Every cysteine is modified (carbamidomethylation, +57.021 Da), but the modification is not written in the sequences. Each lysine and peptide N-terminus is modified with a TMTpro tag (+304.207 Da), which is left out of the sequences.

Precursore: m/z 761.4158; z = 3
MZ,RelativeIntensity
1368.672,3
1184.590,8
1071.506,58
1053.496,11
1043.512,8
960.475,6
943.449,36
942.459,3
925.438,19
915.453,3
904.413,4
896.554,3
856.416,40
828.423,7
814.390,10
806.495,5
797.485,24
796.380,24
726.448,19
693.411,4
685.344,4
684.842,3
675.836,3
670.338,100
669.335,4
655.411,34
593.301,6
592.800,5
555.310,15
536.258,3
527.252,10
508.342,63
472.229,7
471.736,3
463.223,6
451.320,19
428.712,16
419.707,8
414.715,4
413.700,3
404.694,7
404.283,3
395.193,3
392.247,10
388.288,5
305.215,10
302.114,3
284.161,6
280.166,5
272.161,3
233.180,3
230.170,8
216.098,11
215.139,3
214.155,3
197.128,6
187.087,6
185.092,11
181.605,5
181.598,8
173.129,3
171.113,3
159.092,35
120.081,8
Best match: SYDWSQITTVAAFGK 0.99
PTMs: only the fixed ones
Chemical formula: C93[13C]14H162N20[15N]4O30
Error: +0.7 ppm
Matched intensity: 72%
Bond coverage: 13 of 14
From protein: Di-N-acetylchitobiase (Ctbs, Q8R242)
Residues: 56-70
Organism: Mus musculus
Measured neutral mass: 2281.226 Da
Residues the ladder does not order: none
Annotated peaks: 670.338: b3; 508.342: y2; 1071.506: b6; 856.416: b4; 943.449: b5; 159.092: Imm-W; 655.411: y3; 797.485: y5; 726.448: y4; 925.438: b5-H2O; 451.320: y1; 555.310: b2; 1053.496: b6-H2O; 216.098: SQ internal; 392.247: b1; 305.215: cleaved tag; 120.081: Imm-F; 1043.512: a6; 1184.590: b7; 828.423: a4; 197.128: IT-H2O internal; 215.139: IT internal; 272.161: TVA internal; 896.554: y6; 915.453: a5; 1368.672: b9-H2O; 171.113: VA internal; 302.114: DW internal

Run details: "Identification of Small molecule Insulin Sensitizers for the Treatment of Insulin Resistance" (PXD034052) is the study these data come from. Organism of origin: Mus musculus. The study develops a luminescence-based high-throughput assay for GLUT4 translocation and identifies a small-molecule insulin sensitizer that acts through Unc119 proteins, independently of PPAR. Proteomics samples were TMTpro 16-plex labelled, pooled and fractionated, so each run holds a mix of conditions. Experimental condition: multiplex: pooled TMTpro-16plex channels of mixed experimental conditions. The enzyme used for digestion was trypsin. Fragment spectra were generated by HCD and measured on Orbitrap Eclipse.